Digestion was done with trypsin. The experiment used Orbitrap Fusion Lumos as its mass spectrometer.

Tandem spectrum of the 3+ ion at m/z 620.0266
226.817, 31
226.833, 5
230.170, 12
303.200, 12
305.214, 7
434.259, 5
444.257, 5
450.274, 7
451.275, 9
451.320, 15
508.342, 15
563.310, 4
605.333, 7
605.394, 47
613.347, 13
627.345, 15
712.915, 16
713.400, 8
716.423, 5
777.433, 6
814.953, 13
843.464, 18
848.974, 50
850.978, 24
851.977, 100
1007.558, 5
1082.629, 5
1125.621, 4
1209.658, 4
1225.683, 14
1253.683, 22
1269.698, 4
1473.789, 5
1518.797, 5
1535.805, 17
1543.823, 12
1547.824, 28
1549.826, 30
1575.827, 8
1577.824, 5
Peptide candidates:
#1 (tmtpro)-EYRGTLTQPGK(tmtpro), probability 99%
Modifications: a TMTpro tag on the N-terminus and a TMTpro tag on K11
Formula: C70[13C]14H138N18[15N]4O24
Monoisotopic mass: 1857.0605 Da
Error: -1.4 ppm
Matched intensity: 30%
Bond coverage: 5 of 10
Measured neutral mass: 1857.058 Da
Residues the ladder does not order: Y2-T7
Fragment ions: 303.200 (y3^2+), 305.214 (intact tag), 434.259 (b1), 451.320 (y1), 508.342 (y2), 563.310 (b7^2+), 605.394 (y3), 627.345 (b8^2+), 712.915 (y10^2+), 716.423 (y4-17), 1007.558 (b6-17), 1125.621 (b7), 1225.683 (a8), 1253.683 (b8)